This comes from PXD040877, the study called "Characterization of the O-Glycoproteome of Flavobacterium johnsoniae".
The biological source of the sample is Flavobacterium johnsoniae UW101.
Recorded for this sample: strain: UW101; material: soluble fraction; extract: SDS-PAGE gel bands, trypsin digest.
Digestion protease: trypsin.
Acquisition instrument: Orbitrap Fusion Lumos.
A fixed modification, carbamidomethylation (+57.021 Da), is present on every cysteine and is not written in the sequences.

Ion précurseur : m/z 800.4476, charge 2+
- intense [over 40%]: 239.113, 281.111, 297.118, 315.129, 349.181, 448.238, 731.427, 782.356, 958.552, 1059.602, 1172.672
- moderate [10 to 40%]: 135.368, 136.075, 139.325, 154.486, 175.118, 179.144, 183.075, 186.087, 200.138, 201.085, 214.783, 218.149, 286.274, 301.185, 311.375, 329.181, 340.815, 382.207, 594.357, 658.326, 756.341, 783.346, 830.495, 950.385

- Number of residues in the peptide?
  Residue count: 16.

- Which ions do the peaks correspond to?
  y2 218.149 | y4 448.238 | y7 731.427 | y8 830.495 | y10 958.552 | y11 1059.602 | b2 201.085 | b3 315.129 | y2-H2O 200.138 | y3-H2O 329.181 | b2-H2O 183.075 | b3-H2O 297.118 | int(AN) 186.087

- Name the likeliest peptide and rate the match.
  EANILTGAVGLITEAK (99%)

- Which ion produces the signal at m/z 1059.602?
  Assignment for m/z 1059.602: y11, i.e. the last 11 residues (TGAVGLITEAK), charge 1+.

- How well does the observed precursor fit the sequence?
  Error -4.6 ppm vs. calculated m/z 800.4512.

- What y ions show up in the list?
  y2, y4, y7, y8, y10 and y11.